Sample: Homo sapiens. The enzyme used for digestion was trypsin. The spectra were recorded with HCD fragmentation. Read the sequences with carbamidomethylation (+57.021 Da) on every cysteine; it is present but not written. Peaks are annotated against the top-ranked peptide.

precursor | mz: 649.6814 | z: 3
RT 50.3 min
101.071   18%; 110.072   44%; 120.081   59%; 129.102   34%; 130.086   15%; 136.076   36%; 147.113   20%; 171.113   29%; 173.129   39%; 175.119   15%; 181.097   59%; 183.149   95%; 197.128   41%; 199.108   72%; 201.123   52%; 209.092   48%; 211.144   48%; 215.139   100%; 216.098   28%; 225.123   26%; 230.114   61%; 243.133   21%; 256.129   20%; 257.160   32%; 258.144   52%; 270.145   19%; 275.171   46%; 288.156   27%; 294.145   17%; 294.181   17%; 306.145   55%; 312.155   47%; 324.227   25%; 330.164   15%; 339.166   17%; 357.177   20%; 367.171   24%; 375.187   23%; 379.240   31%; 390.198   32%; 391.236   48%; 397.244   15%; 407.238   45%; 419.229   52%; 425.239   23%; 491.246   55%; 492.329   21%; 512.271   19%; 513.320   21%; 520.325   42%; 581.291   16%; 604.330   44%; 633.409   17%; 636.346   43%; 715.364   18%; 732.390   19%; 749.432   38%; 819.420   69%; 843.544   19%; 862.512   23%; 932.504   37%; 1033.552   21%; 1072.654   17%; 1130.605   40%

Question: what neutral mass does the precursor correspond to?
Mass (neutral) 1946.022 Da, computed as (m/z − 1.00728) × 3.

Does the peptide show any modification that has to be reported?
None to report.

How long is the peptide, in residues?
Residue count: 18.

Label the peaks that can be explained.
147.113  y1 +K
275.171  y2 +Q
390.198  y3 +D
491.246  y4 +T
604.330  y5 +L
732.390  y6 +Q
819.420  y7 +S
932.504  y8 +L
1033.552  y9 +T
1130.605  y10 +P
243.133  b2 +EL
330.164  b3 +S
129.102  y1-H2O
130.086  y1-NH3
257.160  y2-H2O
258.144  y2-NH3
715.364  y6-NH3
225.123  b2-H2O
312.155  b3-H2O
425.239  b4-H2O
512.271  b5-H2O
215.139  a2
270.145  SLS-H2O internal
288.156  SLS internal
375.187  SLSS internal
101.071  imm Q

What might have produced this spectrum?
#1 ELSLSSVTPTLSQLTDQK: 99%

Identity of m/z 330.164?
m/z 330.164, ion b3, the first 3 residues (ELS), charge 1+.

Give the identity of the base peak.
The annotation at m/z 215.139 is a2, which stands for the first 2 residues (EL), charge 1+, minus CO.

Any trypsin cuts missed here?
There are none.